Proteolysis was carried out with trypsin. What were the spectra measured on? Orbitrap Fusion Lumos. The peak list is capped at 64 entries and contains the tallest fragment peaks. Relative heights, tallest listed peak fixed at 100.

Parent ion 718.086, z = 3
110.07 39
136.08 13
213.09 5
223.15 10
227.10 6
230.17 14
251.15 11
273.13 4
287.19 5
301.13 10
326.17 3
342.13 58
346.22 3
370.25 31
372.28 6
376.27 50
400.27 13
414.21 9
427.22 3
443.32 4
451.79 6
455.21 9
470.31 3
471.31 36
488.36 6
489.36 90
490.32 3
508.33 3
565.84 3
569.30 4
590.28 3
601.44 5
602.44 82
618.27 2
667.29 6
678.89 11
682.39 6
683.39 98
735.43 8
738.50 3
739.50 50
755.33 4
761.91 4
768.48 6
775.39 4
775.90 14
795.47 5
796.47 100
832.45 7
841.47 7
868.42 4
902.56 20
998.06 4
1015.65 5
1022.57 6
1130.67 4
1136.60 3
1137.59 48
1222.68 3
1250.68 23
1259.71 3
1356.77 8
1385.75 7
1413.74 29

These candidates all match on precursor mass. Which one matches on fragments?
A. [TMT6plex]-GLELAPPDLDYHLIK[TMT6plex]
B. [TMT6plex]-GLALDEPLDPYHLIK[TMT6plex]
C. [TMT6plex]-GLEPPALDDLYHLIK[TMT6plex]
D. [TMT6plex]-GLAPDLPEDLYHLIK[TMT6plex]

Which one? D, [TMT6plex]-GLAPDLPEDLYHLIK[TMT6plex].

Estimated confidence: high
Peaks accounted for: 110.07 imm(H), 136.08 imm(Y), 213.09 PD internal, 223.15 HL-CO internal, 227.10 PE internal, 230.17 intact tag, 251.15 HL internal, 273.13 YH-CO internal, 287.19 b_1, 301.13 YH internal, 326.17 PDL internal, 342.13 PED internal, 370.25 y_4++, 372.28 a_2, 376.27 y_1, 400.27 b_2, 414.21 LYH internal, 443.32 a_3, 451.79 y_5++, 455.21 DLPE internal, 471.31 b_3, 489.36 y_2, 508.33 y_6++, 565.84 y_7++, 602.44 y_3, 618.27 PEDLY internal, 667.29 PDLPED internal, 678.89 y_9++, 683.39 b_5, 735.43 y_10++, 739.50 y_4, 755.33 PEDLYH internal, 768.48 a_6, 775.90 b_12++, 796.47 b_6, 832.45 b_13++, 841.47 y_12++, 902.56 y_5, 1015.65 y_6, 1022.57 b_8, 1130.67 y_7, 1137.59 b_9, 1222.68 a_10, 1250.68 b_10, 1259.71 y_8, 1356.77 y_9, 1385.75 a_11, 1413.74 b_11